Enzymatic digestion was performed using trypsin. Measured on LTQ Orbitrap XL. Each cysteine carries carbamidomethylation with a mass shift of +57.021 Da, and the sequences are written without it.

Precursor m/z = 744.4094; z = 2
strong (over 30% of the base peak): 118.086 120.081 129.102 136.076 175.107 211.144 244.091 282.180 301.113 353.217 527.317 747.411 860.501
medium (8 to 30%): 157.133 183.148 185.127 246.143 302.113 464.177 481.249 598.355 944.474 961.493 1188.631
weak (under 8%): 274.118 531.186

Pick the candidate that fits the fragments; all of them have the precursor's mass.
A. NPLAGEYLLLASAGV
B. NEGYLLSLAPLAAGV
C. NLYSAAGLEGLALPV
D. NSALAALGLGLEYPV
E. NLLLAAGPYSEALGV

Best fit: B

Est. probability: 0.99
Peak identities: 118.086 y1; 175.107 y2; 246.143 y3; 527.317 y6; 598.355 y7; 244.091 b2; 301.113 b3; 464.177 b4; 961.493 b9; 944.474 b9-NH3; 157.133 internal LA-CO; 183.148 internal PL-CO; 185.127 internal LA; 211.144 internal PL; 282.180 internal LAP; 353.217 internal APLA; 136.076 Y immonium